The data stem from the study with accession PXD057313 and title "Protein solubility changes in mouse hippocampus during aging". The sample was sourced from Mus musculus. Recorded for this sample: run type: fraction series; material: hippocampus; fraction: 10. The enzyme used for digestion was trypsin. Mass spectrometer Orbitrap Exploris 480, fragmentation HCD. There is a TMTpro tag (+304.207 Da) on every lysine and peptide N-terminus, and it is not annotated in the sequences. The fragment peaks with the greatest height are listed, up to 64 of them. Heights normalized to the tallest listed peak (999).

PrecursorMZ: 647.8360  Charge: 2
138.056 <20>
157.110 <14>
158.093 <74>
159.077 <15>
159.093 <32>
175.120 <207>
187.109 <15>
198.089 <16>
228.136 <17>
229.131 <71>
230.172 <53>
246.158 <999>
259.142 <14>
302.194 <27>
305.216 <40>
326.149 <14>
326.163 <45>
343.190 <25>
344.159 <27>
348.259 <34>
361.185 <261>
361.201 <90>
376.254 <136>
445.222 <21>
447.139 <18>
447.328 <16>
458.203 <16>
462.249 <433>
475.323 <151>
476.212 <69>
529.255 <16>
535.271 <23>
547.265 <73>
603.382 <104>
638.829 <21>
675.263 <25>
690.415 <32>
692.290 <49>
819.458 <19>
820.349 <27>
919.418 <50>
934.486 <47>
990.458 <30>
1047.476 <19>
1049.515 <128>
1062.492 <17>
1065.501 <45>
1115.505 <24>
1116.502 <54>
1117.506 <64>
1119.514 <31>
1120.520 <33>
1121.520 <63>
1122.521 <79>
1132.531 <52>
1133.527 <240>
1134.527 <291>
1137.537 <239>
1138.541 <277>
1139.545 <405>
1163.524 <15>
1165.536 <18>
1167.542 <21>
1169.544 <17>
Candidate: AVQSEDDAR
Chance of being right: 99%
PTMs: only the fixed ones
Molecular formula: C46[13C]7H88N14[15N]2O21
Monoisotopic mass: 1293.6485 Da
Intensity explained: 47%
Precursor neutral mass: 1293.657 Da
Ion assignments:
- 157.110: y1-18
- 158.093: y1-17
- 175.120: y1
- 228.136: internal VQ
- 229.131: y2-17
- 246.158: y2
- 305.216: tag ion
- 344.159: y3-17
- 348.259: a1
- 361.185: y3
- 376.254: b1
- 447.139: internal SEDD
- 447.328: a2
- 458.203: y4-18
- 475.323: b2
- 476.212: y4
- 603.382: b3
- 638.829: prec-18^2
- 675.263: y6-17
- 690.415: b4
- 692.290: y6
- 819.458: b5
- 820.349: y7
- 919.418: y8
- 934.486: b6
- 1049.515: b7